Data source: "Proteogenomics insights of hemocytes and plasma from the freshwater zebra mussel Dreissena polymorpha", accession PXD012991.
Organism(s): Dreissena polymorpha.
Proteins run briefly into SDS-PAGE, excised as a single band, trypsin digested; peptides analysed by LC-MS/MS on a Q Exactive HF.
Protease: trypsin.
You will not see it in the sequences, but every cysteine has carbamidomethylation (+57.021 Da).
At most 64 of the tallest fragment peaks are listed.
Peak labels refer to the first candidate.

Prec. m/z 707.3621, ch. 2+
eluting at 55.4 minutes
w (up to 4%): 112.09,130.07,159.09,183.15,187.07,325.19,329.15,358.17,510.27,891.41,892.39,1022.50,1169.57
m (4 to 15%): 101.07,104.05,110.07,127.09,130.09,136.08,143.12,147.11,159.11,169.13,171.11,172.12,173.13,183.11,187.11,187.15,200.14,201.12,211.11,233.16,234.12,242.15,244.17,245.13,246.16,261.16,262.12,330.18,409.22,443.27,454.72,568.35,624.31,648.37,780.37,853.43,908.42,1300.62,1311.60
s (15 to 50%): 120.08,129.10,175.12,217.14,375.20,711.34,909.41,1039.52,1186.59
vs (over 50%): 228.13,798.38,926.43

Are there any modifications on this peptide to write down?
Negative.

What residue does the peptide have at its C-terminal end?
R, arginine.

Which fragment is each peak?
immonium Q at 101.07, immonium R-NH3 at 112.09, immonium F at 120.08, immonium Y at 136.08, y1 at 175.12, a2 at 200.14, b2-NH3 at 211.11, b2 at 228.13, int(FL-CO) at 233.16, int(NF-CO) at 234.12, int(LQ) at 242.15, y2 at 246.16, int(FL) at 261.16, int(NF) at 262.12, b3-NH3 at 358.17, b3 at 375.20, y3 at 409.22, y8-H2O^2 at 454.72, y5 at 624.31, y6 at 711.34, y7-H2O at 780.37, y7 at 798.38, y8-H2O at 908.42, y8-NH3 at 909.41, y8 at 926.43, y9-NH3 at 1022.50, y9 at 1039.52, y10-NH3 at 1169.57, y10 at 1186.59, y11 at 1300.62

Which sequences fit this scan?
* LNFLQSSNTYAR	firm